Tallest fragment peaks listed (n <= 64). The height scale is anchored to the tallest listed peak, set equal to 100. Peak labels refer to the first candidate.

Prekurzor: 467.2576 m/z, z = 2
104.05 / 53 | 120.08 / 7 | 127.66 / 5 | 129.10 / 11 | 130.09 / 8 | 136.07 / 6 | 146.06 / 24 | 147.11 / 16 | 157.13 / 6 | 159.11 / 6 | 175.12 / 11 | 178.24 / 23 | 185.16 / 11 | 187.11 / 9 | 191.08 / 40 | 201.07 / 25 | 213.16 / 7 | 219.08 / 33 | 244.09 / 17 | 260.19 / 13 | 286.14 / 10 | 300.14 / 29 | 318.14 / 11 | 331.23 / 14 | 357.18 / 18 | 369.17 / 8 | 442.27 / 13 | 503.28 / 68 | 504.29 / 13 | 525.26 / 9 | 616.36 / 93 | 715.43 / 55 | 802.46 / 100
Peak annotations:
104.05,imm M
129.10,y1-H2O
130.09,y1-NH3
147.11,y1
185.16,int(VL-CO)
187.11,int(SV)
191.08,a2
201.07,b2-H2O
213.16,int(VL)
219.08,b2
244.09,int(GDA)
260.19,y2
286.14,int(LGD)
300.14,b3-H2O
318.14,b3
331.23,y3
503.28,y5
616.36,y6
715.43,y7
802.46,y8
Top candidate: MSVLGDALK (99%)
Modifications: none
Elemental formula: C40H72N10O13S
Calculated mass: 932.5001 Da
Error: +0.6 ppm
Backbone bonds with an ion: 7 of 8
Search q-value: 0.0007
Precursor neutral mass: 932.501 Da
Residues the ladder does not order: G5-D6

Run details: organism=Pyropia haitanensis. The sample: material: thalli; treatment: desiccation to 5% relative water content. Proteolysis was carried out with trypsin. Instrument: Orbitrap Fusion Lumos, HCD.